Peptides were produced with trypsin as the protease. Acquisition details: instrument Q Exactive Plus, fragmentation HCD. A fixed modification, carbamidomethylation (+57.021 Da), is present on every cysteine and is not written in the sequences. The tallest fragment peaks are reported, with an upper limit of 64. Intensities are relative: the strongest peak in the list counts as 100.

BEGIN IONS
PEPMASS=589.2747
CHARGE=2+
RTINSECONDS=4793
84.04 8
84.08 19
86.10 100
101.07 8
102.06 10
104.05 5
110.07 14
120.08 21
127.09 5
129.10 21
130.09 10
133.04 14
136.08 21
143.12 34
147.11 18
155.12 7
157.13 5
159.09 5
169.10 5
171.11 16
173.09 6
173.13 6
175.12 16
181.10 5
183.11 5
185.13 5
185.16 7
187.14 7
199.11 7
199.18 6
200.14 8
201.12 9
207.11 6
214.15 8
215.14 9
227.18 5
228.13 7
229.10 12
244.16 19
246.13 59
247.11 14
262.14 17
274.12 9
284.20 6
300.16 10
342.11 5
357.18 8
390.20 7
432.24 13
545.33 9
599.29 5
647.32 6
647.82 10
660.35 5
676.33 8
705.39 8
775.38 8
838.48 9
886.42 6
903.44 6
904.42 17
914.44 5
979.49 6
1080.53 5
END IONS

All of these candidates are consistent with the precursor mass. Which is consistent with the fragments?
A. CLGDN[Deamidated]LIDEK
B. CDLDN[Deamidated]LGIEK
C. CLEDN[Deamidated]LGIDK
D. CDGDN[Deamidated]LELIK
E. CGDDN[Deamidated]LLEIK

C, that is, CLEDN[Deamidated]LGIDK. Series b and y, matched ions: 3 for A, 1 for B, 8 for C, 1 for D and 1 for E.

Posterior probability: 99%
Fragment ions:
| m/z | ion |
|---|---|
| 84.04 | imm E-H2O |
| 84.08 | imm K-NH3 |
| 86.10 | imm L/I |
| 102.06 | imm E |
| 129.10 | y1-H2O |
| 130.09 | y1-NH3 |
| 133.04 | a1 |
| 147.11 | y1 |
| 246.13 | a2 |
| 262.14 | y2 |
| 274.12 | b2 |
| 284.20 | internal LGI |
| 432.24 | y4 |
| 545.33 | y5 |
| 660.35 | y6 |
| 775.38 | y7 |
| 886.42 | y8-H2O |
| 904.42 | y8 |